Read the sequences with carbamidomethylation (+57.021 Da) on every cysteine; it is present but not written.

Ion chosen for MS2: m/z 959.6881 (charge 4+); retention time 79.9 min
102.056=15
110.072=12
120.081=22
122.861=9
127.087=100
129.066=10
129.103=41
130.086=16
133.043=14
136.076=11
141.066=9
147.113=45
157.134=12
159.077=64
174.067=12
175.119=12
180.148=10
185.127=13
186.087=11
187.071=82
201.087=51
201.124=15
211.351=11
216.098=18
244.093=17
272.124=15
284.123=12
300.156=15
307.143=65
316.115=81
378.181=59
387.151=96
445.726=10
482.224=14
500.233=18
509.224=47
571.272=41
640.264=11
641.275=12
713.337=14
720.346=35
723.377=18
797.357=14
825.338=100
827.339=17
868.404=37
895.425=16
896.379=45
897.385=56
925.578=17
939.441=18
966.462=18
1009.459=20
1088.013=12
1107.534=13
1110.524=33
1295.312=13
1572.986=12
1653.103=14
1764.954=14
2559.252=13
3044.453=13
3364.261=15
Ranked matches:
* DAEALAAAQQHFNAVSAGLSSNEDGAEATLAGQMMACK (90%)
PTMs: only the fixed ones | Chemical formula: C157H251N47O59S3 | Calculated mass: 3834.7247 Da | Protein: Structural maintenance of chromosomes protein 2 (SMC2, O95347) | Organism: Homo sapiens | Measured neutral mass: 3834.723 Da
Peak identities: 147.113 y1, 307.143 y2, 378.181 y3, 509.224 y4, 640.264 y5, 825.338 y7, 896.379 y8, 1009.459 y9, 1110.524 y10, 187.071 b2, 316.115 b3, 387.151 b4, 500.233 b5, 571.272 b6, 713.337 b8, 129.103 y1-H2O, 130.086 y1-NH3, 482.224 b5-H2O, 868.404 b18-NH3^2, 159.077 a2, 129.066 internal-AG, 157.134 internal-AL-CO, 185.127 internal-AL, 186.087 internal-NA, 201.087 internal-AE, 201.124 internal-LS, 216.098 internal-SAG, 244.093 internal-NE, 272.124 internal-AEA, 102.056 E immonium, 110.072 H immonium, 120.081 F immonium, 133.043 C(cam) immonium

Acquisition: Source species: Homo sapiens. Digestion was done with trypsin. Fragmented using HCD.